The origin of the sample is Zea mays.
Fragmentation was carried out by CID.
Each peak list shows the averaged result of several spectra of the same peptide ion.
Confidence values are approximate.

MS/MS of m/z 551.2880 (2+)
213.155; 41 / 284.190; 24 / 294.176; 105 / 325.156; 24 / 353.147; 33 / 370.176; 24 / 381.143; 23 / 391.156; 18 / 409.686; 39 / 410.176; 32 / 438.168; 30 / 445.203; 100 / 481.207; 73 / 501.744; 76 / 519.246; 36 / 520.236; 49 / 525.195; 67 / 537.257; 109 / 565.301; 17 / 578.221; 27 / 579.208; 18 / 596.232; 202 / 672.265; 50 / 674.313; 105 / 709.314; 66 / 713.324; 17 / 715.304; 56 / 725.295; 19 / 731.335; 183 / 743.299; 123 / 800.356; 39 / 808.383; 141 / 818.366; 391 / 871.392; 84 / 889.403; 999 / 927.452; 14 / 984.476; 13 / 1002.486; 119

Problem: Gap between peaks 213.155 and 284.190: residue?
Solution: The difference is 71.035, which corresponds to alanine (A), residue mass 71.037.

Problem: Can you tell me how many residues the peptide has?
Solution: A total of 10 residues.

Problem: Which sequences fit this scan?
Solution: VIASGHQDFK
Estimated probability: 0.99

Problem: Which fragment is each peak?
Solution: y2 +FK (294.18), y4 +QD (537.26), y5 +H (674.31), y6 +G (731.34), y7 +S (818.37), y7 2+ (409.69), y8 +A (889.40), y8 2+ (445.20), y9 +I (1002.49), y9 2+ (501.74), b2 +VI (213.16), b3 +A (284.19), b6 +SGH (565.30), b8 +QD (808.38), y4-H2O (519.25), y4-NH3 (520.24), y6-H2O (713.32), y7-H2O (800.36), y8-H2O (871.39), y9-H2O (984.48), internal-ASGH (353.15), internal-HQD (381.14), internal-QDF (391.16), internal-SGHQ (410.18), internal-GHQD (438.17)

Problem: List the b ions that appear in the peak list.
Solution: b2, b3, b6 and b8.